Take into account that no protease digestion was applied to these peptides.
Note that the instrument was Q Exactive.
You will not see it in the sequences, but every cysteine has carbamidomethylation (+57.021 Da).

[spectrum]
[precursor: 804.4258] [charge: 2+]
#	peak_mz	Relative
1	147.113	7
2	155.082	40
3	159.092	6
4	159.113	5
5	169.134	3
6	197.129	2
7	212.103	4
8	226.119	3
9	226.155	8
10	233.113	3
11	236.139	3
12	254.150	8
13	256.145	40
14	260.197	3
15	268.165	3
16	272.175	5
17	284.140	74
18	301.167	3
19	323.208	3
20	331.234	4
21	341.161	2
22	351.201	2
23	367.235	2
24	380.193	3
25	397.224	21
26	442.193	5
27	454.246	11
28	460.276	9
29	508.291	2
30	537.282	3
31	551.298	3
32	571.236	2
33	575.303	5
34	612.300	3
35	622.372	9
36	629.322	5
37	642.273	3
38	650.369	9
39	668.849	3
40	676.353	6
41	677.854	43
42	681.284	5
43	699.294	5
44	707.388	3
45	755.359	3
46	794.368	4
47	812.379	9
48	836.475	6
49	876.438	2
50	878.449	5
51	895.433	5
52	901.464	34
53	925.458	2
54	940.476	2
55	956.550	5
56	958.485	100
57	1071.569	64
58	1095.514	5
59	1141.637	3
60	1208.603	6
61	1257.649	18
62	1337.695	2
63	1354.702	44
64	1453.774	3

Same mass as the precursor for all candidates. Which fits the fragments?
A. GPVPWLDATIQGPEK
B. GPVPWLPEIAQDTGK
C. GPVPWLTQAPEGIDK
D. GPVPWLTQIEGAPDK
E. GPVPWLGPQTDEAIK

E, namely GPVPWLGPQTDEAIK. Totals of matched b and y ions: 13 for A, 13 for B, 13 for C, 13 for D and 20 for E.

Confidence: near certain
Marked peaks:
* 147.113 = y1
* 155.082 = b2
* 159.092 = W immonium
* 169.134 = PV-CO internal
* 197.129 = PV internal
* 226.119 = PQ internal
* 226.155 = a3
* 236.139 = b3-H2O
* 254.150 = b3
* 256.145 = PW-CO internal
* 260.197 = y2
* 268.165 = LGP internal
* 284.140 = PW internal
* 323.208 = a4
* 331.234 = y3
* 351.201 = b4
* 397.224 = PWL internal
* 442.193 = PQTD internal
* 454.246 = PWLG internal
* 460.276 = y4
* 537.282 = b5
* 551.298 = PWLGP internal
* 571.236 = PQTDE internal
* 575.303 = y5
* 622.372 = a6
* 629.322 = y11^2
* 642.273 = PQTDEA internal
* 650.369 = b6
* 668.849 = y12-H2O^2
* 676.353 = y6
* 677.854 = y12^2
* 707.388 = b7
* 901.464 = y8
* 940.476 = y9-H2O
* 958.485 = y9
* 1071.569 = y10
* 1257.649 = y11
* 1354.702 = y12
* 1453.774 = y13